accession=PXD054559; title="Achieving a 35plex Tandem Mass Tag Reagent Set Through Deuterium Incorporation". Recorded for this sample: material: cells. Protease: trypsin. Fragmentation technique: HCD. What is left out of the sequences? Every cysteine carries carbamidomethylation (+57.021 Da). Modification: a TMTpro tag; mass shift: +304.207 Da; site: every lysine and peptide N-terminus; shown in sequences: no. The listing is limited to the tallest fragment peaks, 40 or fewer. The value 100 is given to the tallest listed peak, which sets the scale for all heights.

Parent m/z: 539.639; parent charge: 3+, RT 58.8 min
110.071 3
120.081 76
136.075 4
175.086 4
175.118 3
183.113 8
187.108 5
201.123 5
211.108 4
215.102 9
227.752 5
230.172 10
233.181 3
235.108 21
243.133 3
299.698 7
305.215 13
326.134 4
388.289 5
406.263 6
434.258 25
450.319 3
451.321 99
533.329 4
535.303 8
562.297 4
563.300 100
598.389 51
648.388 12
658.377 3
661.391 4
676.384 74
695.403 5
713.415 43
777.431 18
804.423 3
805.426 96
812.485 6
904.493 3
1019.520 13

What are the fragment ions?
y1 (451.321); y2 (598.389); y2(2+) (299.698); y3 (713.415); y4 (812.485); b1 (434.258); b2 (563.300); b3 (676.384); b4 (805.426); b5 (904.493); b6 (1019.520); y3-H2O (695.403); b3-H2O (658.377); a1 (406.263); a2 (535.303); a3 (648.388); a4 (777.431); internal VD-CO (187.108); internal VD (215.102); internal EL (243.133); imm(F) (120.081); whole tag (305.215)

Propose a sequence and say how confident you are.
EELEVDFK - secure, 99%

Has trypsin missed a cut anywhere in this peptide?
No site was missed.

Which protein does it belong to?
Ubiquitin thioesterase ZRANB1 (ZRANB1, Q9UGI0), residues 243 to 250.

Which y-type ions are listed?
y1, y2, y3 and y4.